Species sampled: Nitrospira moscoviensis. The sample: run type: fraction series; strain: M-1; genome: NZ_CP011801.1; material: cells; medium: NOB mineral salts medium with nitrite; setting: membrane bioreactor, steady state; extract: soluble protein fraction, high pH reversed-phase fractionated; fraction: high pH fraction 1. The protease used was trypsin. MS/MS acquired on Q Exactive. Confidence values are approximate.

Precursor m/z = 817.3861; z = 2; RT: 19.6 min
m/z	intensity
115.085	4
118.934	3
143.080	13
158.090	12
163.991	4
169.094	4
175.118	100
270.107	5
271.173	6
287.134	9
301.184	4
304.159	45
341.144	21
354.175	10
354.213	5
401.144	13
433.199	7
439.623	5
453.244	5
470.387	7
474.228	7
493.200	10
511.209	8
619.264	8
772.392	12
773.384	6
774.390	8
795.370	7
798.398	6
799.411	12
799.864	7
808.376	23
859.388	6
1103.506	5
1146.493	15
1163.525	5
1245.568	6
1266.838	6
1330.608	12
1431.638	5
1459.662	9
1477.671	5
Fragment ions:
m/z 115.085: a2
m/z 143.080: b2
m/z 158.090: y1-NH3
m/z 175.118: y1
m/z 287.134: y2-NH3
m/z 304.159: y2
m/z 354.175: b5-H2O
m/z 433.199: y3
m/z 453.244: b6-H2O
m/z 474.228: y8^2
m/z 619.264: y5
m/z 808.376: p-H2O^2
m/z 859.388: y7-NH3
m/z 1146.493: y10-NH3
m/z 1163.525: y10
m/z 1245.568: y11-NH3
m/z 1330.608: b14
m/z 1459.662: b15
Best hit: AAAGTVSEATRGEEER
Confidence in the match: 0.90
Modified residues: none | Explained intensity: 63% | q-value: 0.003 | Taxon: Nitrospira moscoviensis | Measured neutral mass: 1632.758 Da